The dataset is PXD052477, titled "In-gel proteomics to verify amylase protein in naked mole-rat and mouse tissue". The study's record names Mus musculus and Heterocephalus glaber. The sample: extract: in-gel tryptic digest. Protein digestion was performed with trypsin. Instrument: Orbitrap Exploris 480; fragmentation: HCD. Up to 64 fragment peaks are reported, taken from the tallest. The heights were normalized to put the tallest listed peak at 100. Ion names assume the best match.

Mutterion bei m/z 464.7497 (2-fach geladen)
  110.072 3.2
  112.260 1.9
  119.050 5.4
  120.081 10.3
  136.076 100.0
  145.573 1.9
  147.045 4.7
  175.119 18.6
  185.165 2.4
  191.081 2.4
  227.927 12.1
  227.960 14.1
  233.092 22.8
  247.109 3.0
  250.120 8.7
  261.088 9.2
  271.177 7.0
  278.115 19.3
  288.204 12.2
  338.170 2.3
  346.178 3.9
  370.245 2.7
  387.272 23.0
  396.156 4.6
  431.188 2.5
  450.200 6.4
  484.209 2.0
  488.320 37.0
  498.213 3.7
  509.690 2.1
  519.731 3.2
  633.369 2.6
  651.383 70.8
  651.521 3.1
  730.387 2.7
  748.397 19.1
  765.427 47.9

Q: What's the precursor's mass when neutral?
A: Subtract 1.00728 from the m/z and multiply the result by 2: 927.485 Da.

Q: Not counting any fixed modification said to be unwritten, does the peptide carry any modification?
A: The answer is no.

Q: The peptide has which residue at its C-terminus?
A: Arginine, symbol R.

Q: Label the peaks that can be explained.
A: immonium Y 136.076; y1+ 175.119; a2+ 250.120; b2-NH3+ 261.088; y2-NH3+ 271.177; b2+ 278.115; y2+ 288.204; y3-NH3+ 370.245; y3+ 387.272; y4+ 488.320; y5-H2O+ 633.369; y5+ 651.383; y6-NH3+ 748.397; y6+ 765.427

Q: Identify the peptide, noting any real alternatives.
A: YNYTVLR
Certainty: 99%

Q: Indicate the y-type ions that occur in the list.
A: y1, y2, y3, y4, y5 and y6.

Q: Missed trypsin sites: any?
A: Missed cleavages: none.

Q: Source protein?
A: UBX domain-containing protein 6 (Ubxn6, A0AAX6RX50, Heterocephalus glaber), residues 398 to 404; number of other genes with the same peptide: 1.